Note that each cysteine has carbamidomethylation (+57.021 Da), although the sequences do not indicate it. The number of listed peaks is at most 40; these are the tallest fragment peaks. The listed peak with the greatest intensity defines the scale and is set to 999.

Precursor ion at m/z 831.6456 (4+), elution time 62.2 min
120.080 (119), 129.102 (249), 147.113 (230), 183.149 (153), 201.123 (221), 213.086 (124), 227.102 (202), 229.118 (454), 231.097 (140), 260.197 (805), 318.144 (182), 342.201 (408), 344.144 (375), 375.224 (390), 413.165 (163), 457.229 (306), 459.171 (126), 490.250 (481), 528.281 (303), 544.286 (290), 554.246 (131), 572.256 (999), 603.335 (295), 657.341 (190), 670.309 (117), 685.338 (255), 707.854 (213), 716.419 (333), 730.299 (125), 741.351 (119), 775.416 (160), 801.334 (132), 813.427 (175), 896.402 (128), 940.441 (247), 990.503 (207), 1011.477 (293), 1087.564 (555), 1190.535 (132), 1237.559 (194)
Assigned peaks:
y1-H2O 129.102
y1 147.113
a2 183.149
y2 260.197
int. PGY 318.144
int. PDAE 413.165
b5 528.281
y11++ 544.286
y7 775.416
b9 940.441
y10 990.503
b10 1011.477
y11 1087.564
Ranked matches: {"PLPGYPDAEAPEPSSAGAQAAEEPSGAGSEELIK at M+1": "strong"}
Modifications: none
Elemental formula: C143H220N36O55
Calculated monoisotopic mass: 3321.5525 Da
Intensity explained: 36%
Species: Homo sapiens
Neutral mass: 3322.553 Da (M+1 peak)
Order taken from the database: P1-Y5, P6-E9, P11-E23, S25-A27, G28-L32

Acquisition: Organism(s): Homo sapiens. The sample: clinical group: histologically normal; time: adult; material: urinary bladder; extract: basic reversed-phase peptide fractionation; method: basic reversed-phase fractionation, LTQ Orbitrap Elite; fraction: 23. Proteins were proteolysed with trypsin. Fragmented using HCD.